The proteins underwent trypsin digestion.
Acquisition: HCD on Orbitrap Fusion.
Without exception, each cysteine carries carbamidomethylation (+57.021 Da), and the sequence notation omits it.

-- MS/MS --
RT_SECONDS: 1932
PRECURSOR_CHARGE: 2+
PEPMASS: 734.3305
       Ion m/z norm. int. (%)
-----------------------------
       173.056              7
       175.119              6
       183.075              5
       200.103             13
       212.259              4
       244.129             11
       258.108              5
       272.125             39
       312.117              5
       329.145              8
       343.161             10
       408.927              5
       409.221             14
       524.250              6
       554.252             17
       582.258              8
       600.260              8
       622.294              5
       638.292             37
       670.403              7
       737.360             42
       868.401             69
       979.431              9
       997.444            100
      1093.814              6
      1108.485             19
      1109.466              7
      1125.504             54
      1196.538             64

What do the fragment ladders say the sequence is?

Precursor m/z 734.3305 at 2+ works out to 1466.646 Da neutral mass.

y series (read from the C-terminus; start 19.018, water plus a proton):
y1 175.119: +156.101 = R
y3 409.221: +234.102 = a gap, perhaps A + Y, or F + S, or H + P
y4 524.250: +115.029 = D
y5 638.292: +114.042 = N
y6 737.360: +99.068 = V
y7 868.401: +131.041 = M
y8 997.444: +129.043 = E
y9 1125.504: +128.060 = Q
y10 1196.538: +71.034 = A
MH+ minus the last y ion: 271.12 = a gap, perhaps D + R

b series, read from the N-terminus, beginning at a proton (1.007):
b2 173.056: +172.049 = a gap, perhaps D + G
b3 272.125: +99.069 = V
b4 343.161: +71.036 = A
b6 600.260: +257.099 = a gap, perhaps A + W, or C(+57.02) + P, or E + Q

From these steps alone: {172.049}VAQEMVND{234.102}R.

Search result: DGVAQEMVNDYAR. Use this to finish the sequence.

DG accounts for the 172.049 gap (calc. 172.048).
YA accounts for the 234.102 gap (calc. 234.100).
The peptide's calculated mass is 1466.646 Da.

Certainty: 0.99
Peak assignments:
b2+	173.056
y1+	175.119
internal AQ	200.103
a3+	244.129
internal QE	258.108
b3+	272.125
internal AQE	329.145
b4+	343.161
y3+	409.221
y4+	524.250
y9-H2O++	554.252
b6-H2O+	582.258
b6+	600.260
y5+	638.292
y6+	737.360
y7+	868.401
y8-H2O+	979.431
y8+	997.444
y9-NH3+	1108.485
y9+	1125.504
y10+	1196.538